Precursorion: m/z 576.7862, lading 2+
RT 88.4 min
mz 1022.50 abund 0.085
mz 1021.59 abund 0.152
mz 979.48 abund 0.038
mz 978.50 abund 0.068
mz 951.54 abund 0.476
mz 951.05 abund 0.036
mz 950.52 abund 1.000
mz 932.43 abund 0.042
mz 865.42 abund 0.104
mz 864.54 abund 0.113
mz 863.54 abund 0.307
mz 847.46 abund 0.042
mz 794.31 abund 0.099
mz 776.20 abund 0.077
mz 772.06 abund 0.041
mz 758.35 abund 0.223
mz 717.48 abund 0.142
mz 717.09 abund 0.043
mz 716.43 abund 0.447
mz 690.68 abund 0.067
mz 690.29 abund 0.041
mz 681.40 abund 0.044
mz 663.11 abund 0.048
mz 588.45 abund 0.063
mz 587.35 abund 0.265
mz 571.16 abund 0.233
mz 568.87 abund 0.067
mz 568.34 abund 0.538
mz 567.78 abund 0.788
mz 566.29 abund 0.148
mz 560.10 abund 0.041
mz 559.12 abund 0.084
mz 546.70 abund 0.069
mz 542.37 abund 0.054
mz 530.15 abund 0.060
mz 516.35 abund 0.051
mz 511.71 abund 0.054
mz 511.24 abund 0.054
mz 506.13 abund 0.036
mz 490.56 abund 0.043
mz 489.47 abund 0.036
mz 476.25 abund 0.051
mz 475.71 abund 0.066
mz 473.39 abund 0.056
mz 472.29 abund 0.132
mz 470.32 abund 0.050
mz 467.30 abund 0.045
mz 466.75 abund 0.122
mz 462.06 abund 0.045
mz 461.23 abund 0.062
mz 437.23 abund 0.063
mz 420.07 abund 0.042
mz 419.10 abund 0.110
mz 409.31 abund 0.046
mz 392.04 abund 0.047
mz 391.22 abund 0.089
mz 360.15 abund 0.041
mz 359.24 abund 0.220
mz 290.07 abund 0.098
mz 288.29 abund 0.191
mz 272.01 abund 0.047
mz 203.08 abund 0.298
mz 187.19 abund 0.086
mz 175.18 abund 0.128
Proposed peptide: MASFEDLALR [high, 99%]
Calculated monoisotopic mass: 1151.5645 Da
Precursor mass error: -5.8 ppm
Backbone bonds with an ion: 9 of 9
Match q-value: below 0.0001
Source protein: Uncharacterized protein (AB1Y20_012737, A0AB34ILH2)
Residues: 45-54
Neutral mass: 1151.558 Da
Explained peaks: y8 950.52; p-18^2 567.78; y6 716.43; y7 863.54; b2 203.08; y5 587.35; y3 359.24; y2 288.29; y9 1021.59; b5 566.29; y4 472.29; y1 175.18; y8-18^2 466.75; y7+i 864.54; b4-18 419.10; b8 865.42; b7 794.31; b3 290.07; y9+i 1022.50; b9 978.50; y5+i 588.45; b4 437.23; y4+i 473.39; a4 409.31; b6 681.40; y8-18 932.43; b8-18 847.46; b4-18+i 420.07; y3+i 360.15; b9+i 979.48

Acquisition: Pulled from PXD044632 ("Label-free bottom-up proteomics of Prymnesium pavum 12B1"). Derived from Prymnesium parvum. The sample: strain: 12B1; material: lyophilized cell pellet; extract: tryptic peptides (urea/SDS lysate). Protease: trypsin. The measurements used Orbitrap Fusion as the mass spectrometer and CID for fragmentation. Fragment tolerance: 0.5 m/z.